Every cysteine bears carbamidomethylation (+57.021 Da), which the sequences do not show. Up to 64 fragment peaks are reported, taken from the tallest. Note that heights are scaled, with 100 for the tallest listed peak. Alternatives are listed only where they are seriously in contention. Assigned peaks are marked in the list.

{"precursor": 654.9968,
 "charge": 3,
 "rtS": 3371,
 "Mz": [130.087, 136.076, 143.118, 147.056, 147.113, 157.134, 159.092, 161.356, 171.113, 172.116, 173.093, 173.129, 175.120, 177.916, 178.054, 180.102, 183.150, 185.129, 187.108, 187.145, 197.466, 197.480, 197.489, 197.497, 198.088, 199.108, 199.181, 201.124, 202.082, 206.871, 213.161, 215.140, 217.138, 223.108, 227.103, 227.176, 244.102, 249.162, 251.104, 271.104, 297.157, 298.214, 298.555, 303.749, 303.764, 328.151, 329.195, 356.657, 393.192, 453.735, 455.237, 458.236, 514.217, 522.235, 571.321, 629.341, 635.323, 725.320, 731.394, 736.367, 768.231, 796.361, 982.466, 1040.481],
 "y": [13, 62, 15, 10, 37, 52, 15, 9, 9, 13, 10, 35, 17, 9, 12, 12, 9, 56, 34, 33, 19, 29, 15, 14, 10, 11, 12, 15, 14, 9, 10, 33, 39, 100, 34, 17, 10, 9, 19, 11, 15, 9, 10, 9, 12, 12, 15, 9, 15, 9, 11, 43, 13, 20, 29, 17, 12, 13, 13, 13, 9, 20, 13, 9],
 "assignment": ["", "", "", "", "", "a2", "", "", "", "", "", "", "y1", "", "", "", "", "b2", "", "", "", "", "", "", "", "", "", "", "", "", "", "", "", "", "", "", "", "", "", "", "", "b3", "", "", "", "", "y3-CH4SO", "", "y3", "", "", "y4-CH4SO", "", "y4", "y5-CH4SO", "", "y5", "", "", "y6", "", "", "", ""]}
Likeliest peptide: LALPETGELDSTTLEAM(ox)R
Certainty: fairly high
Precursor error: +3.6 ppm
Share of listed intensity explained: 23%
Bonds covered: 7 of 17
Neutral mass: 1961.969 Da

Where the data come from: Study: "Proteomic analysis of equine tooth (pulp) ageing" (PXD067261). The biological source of the sample is Equus caballus. Experimental condition: material: dental pulp of cheek tooth; extract: guanidine hydrochloride extract. The proteins underwent trypsin digestion. Analysis was carried out on Q Exactive HF.